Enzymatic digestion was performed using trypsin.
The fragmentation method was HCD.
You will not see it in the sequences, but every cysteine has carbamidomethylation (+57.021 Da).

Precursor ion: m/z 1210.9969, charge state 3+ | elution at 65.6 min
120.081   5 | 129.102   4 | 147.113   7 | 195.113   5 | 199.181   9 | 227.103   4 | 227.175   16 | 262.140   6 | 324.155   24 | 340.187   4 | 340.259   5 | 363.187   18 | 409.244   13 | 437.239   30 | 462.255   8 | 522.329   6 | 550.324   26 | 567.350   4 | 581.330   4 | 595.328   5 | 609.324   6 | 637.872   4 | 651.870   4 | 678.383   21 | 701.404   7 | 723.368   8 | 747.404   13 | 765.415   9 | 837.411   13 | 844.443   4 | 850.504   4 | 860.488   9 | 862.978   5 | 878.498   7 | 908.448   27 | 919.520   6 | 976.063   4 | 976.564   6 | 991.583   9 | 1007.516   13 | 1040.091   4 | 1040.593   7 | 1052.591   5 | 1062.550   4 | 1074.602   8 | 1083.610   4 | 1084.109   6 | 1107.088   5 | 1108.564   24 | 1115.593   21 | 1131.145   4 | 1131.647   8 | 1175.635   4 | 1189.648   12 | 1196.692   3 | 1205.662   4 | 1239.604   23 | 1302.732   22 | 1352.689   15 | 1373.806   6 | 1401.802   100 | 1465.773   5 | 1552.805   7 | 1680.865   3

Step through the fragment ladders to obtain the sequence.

The neutral mass of the precursor (m/z 1210.9969, 3+) is 3629.969 Da.

y series, C-terminal end first, starting from the mass of water plus a proton (19.018):
y1 147.113: +128.095 = K
y2 262.140: +115.027 = D
y3 363.187: +101.047 = T
y4 462.255: +99.068 = V
y5 609.324: +147.069 = F
y6 723.368: +114.044 = N
y7 837.411: +114.043 = N
y8 908.448: +71.037 = A
y9 1007.516: +99.068 = V
y10 1108.564: +101.048 = T
y11 1239.604: +131.040 = M
y12 1352.689: +113.085 = L/I
y13 1465.773: +113.084 = L/I
y14 1552.805: +87.032 = S
y15 1680.865: +128.060 = Q
Difference between MH+ and the last y ion: 1950.11 = a gap, left open

b ions read from the N-terminal end; the starting point is a proton (1.007):
b2 227.175: +226.168 = perhaps L/I + L/I
b3 340.259: +113.084 = L/I
b(n) 1052.591: +712.332 = a gap, left open
b(n) 1189.648: +137.057 = H
b(n) 1302.732: +113.084 = L/I
b(n) 1401.802: +99.070 = V

Joining the ladders at b 1401.802 and y 1680.865: 549.32 = a gap, left open

From these steps alone: [226.168]L[712.332]HLV[549.32]QSLLMTVANNFVTDK. L stands for leucine or isoleucine, which have the same mass.

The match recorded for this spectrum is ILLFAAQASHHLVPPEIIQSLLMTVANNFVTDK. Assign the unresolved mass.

226.168 = IL (calculated 226.168)
712.332 = FAAQASH (calculated 712.329)
549.32 = PPEII (calculated 549.316)
Its calculated mass is 3629.964 Da, and the precursor gives 3629.969.

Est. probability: 99%
Fragment matches: 120.08 (imm. F) | 129.10 (y1-H2O) | 147.11 (y1) | 195.11 (int. PP) | 199.18 (a2) | 227.10 (int. PE) | 227.18 (b2) | 262.14 (y2) | 324.16 (int. PPE) | 340.19 (int. PEI) | 340.26 (b3) | 363.19 (y3) | 437.24 (int. PPEI) | 462.26 (y4) | 550.32 (int. PPEII) | 581.33 (int. PEIIQ) | 595.33 (b11++) | 609.32 (y5) | 651.87 (b12++) | 678.38 (int. PPEIIQ) | 701.40 (b13++) | 723.37 (y6) | 837.41 (y7) | 862.98 (b16++) | 908.45 (y8) | 919.52 (b17++) | 976.06 (b18++) | 976.56 (b18++ isotope) | 1007.52 (y9) | 1040.09 (b19++) | 1040.59 (b19++ isotope) | 1052.59 (b10) | 1074.60 (b20-H2O++) | 1083.61 (b20++) | 1084.11 (b20++ isotope) | 1107.09 (y20-NH3++) | 1108.56 (y10) | 1115.59 (y20++) | 1131.15 (b21-H2O++) | 1131.65 (b21-NH3++) | 1189.65 (b11) | 1196.69 (b22++) | 1239.60 (y11) | 1302.73 (b12) | 1352.69 (y12) | 1373.81 (a13) | 1401.80 (b13) | 1465.77 (y13) | 1552.81 (y14) | 1680.87 (y15)